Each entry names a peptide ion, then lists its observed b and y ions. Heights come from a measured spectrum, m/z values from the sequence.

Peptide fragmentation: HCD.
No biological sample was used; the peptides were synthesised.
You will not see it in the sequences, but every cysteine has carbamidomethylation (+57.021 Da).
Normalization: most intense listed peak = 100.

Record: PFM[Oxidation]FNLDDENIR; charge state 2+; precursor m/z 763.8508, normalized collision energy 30
(175.119,17) "y1",(245.128,50) "b2",(288.203,4) "y2",(392.164,69) "b3",(402.246,8) "y3",(531.289,26) "y4"
(539.232,10) "b4",(641.790,9) "y10(2+)",(646.315,35) "y5",(653.275,9) "b5",(715.324,9) "y11(2+)",(761.342,78) "y6"
(766.359,5) "b6",(874.427,53) "y7",(881.386,4) "b7",(988.469,71) "y8",(1135.538,100) "y9",(1282.573,40) "y10"
(1429.642,9) "y11"

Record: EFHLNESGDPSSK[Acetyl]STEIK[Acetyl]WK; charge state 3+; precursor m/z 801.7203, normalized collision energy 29
(147.113,24) "y1",(333.192,45) "y2",(414.177,40) "b3",(503.298,56) "y3",(527.261,17) "b4",(552.308,4) "y8(2+)"
(563.744,2) "b10(2+)",(595.824,2) "y9(2+)",(607.260,2) "b11(2+)",(616.382,32) "y4",(641.304,11) "b5",(687.867,40) "y11(2+)"
(745.424,22) "y5",(770.347,23) "b6",(846.472,40) "y6",(857.379,7) "b7",(914.400,7) "b8",(933.504,100) "y7"
(1029.427,89) "b9",(1103.609,21) "y8",(1190.642,20) "y9",(1213.512,8) "b11",(1277.674,9) "y10",(1300.544,25) "b12"
(1374.726,3) "y11"

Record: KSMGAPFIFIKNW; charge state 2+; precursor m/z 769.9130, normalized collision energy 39
(205.097,50) "y1",(216.134,28) "b2",(319.140,83) "y2",(347.175,11) "b3",(404.196,6) "b4",(447.235,100) "y3"
(475.233,78) "b5",(560.319,17) "y4",(572.286,11) "b6",(707.388,6) "y5",(719.354,61) "b7",(832.439,61) "b8"
(979.507,33) "b9",(1064.593,6) "y8",(1092.591,11) "b10"

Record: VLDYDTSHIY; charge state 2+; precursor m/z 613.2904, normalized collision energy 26
(182.081,4) "y1",(213.160,38) "b2",(295.165,2) "y2",(328.187,20) "b3",(432.224,5) "y3",(466.211,2) "b8(2+)"
(491.250,1) "b4",(507.214,2) "y8(2+)",(519.256,4) "y4",(522.753,1) "b9(2+)",(563.756,5) "y9(2+)",(606.277,2) "b5"
(620.304,9) "y5",(735.331,18) "y6",(898.394,23) "y7",(931.416,4) "b8",(1013.421,100) "y8",(1044.500,2) "b9"
(1126.505,15) "y9"

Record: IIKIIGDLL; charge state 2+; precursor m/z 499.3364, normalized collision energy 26
(132.102,58) "y1",(227.175,24) "b2",(245.186,22) "y2",(355.270,10) "b3",(377.247,14) "b7(2+)",(417.234,5) "y4"
(433.789,7) "b8(2+)",(468.354,19) "b4",(530.318,7) "y5",(581.438,20) "b5",(638.460,4) "b6",(643.403,4) "y6"
(753.487,97) "b7",(771.497,100) "y7",(866.571,49) "b8",(884.582,24) "y8"

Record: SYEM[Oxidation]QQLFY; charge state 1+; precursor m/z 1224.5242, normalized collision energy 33
(251.103,44) "b2",(329.150,17) "y2",(380.145,100) "b3",(527.181,93) "b4",(655.239,68) "b5",(783.298,63) "b6"
(896.382,26) "b7"

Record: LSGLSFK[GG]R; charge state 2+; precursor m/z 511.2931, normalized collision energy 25
(175.119,13) "y1",(201.123,41) "b2",(258.145,21) "b3",(371.229,19) "b4",(411.235,26) "y6(2+)",(417.257,9) "y2"
(454.751,44) "y7(2+)",(564.325,23) "y3",(651.357,100) "y4",(764.441,16) "y5",(821.463,82) "y6",(908.495,52) "y7"

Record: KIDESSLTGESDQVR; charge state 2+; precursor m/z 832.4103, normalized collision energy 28
(357.213,40) "b3",(402.246,40) "y3",(604.305,40) "y5",(773.404,40) "b7",(790.369,80) "y7",(874.452,20) "b8"
(891.417,100) "y8",(1004.501,40) "y9",(1091.533,60) "y10",(1178.565,60) "y11",(1307.607,20) "y12",(1422.634,60) "y13"

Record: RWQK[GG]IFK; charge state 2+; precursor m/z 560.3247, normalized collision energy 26
(147.113,56) "y1",(294.181,77) "y2",(357.196,9) "b4(2+)",(407.265,10) "y3",(413.738,11) "b5(2+)",(471.246,22) "b3"
(487.272,16) "b6(2+)",(649.403,6) "y4",(713.384,26) "b4",(826.468,100) "b5",(963.541,8) "y6",(973.537,74) "b6"

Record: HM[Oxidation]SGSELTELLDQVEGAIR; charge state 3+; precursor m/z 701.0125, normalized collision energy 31
(175.119,22) "y1",(285.102,5) "b2",(288.203,11) "y2",(359.240,5) "y3",(379.661,5) "b7(2+)",(386.719,1) "y7(2+)"
(416.262,46) "y4",(430.184,15) "b8(2+)",(444.233,1) "y8(2+)",(494.706,12) "b9(2+)",(500.775,1) "y9(2+)",(516.187,3) "b5"
(545.304,63) "y5",(551.248,18) "b10(2+)",(607.790,9) "b11(2+)",(644.373,41) "y6",(645.230,25) "b6",(665.303,2) "b12(2+)"
(758.314,44) "b7",(772.431,33) "y7",(778.867,5) "b14(2+)",(843.388,1) "b15(2+)",(859.361,12) "b8",(887.458,100) "y8"
(988.404,69) "b9",(1000.542,45) "y9",(1101.488,28) "b10",(1113.626,10) "y10",(1214.572,4) "b11",(1242.669,4) "y11"
(1329.599,4) "b12"

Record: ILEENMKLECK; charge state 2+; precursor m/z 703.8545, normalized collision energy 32
(147.113,19) "y1",(227.175,81) "b2",(307.143,74) "y2",(356.218,15) "b3",(404.706,2) "y6(2+)",(436.186,20) "y3"
(461.728,9) "y7(2+)",(526.249,19) "y8(2+)",(549.270,47) "y4",(590.770,52) "y9(2+)",(599.304,7) "b5",(647.312,78) "y10(2+)"
(677.365,36) "y5",(730.344,6) "b6",(808.406,24) "y6",(858.439,7) "b7",(922.448,41) "y7",(971.523,8) "b8"
(1051.491,48) "y8",(1100.566,10) "b9",(1180.534,100) "y9",(1260.596,2) "b10",(1293.618,18) "y10"

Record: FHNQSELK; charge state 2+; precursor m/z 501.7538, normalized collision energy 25
(147.113,24) "y1",(260.197,35) "y2",(285.135,76) "b2",(399.178,6) "b3",(428.220,100) "y7(2+)",(476.271,6) "y4"
(604.330,10) "y5",(718.373,94) "y6",(743.311,35) "b6",(856.395,25) "b7"